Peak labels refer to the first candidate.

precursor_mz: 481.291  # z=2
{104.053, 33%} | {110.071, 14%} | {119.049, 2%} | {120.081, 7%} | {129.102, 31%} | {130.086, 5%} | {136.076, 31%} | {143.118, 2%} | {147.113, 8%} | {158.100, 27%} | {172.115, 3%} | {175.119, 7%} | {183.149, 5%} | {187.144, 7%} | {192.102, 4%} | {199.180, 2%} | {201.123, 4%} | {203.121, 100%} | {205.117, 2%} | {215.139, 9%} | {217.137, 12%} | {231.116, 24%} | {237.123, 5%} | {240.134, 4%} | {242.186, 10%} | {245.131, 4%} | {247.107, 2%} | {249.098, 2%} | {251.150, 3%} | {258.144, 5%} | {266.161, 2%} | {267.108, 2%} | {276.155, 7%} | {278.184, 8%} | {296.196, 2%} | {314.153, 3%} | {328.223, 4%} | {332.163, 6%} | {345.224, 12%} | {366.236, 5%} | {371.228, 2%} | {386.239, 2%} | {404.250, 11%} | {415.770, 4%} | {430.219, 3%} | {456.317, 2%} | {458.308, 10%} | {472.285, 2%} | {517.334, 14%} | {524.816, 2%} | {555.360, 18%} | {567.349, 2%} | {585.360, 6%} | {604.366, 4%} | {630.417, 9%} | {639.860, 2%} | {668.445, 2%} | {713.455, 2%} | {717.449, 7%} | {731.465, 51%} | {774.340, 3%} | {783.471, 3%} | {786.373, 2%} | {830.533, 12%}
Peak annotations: 104.053: imm M; 129.102: y1-H2O; 130.086: y1-NH3; 147.113: y1; 187.144: int(TL-CO); 201.123: int(VT); 203.121: a2; 215.139: int(TL); 231.116: b2; 242.186: int(LK); 258.144: y2-H2O; 276.155: y2; 314.153: b3-H2O; 328.223: int(TLL); 332.163: b3; 366.236: y6++; 371.228: int(LKE); 386.239: y3-H2O; 404.250: y3; 415.770: y7++; 456.317: int(TLLK); 472.285: prec-H2O++; 517.334: y4; 630.417: y5; 713.455: y6-H2O; 731.465: y6; 830.533: y7
Proposed peptide: MVTLLKEK
Certainty: 0.99
Calculated monoisotopic mass: 960.5678 Da
Matched intensity: 62%

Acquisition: The specimen is from Homo sapiens. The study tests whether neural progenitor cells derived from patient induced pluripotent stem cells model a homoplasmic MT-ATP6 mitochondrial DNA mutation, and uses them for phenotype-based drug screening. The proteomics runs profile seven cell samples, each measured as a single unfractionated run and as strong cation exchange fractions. Sample conditions: method: strong cation exchange fractionation; extract: strong cation exchange peptide fraction; fraction: SCX fraction X. Proteins were cut into peptides with trypsin. Fragmentation technique: HCD.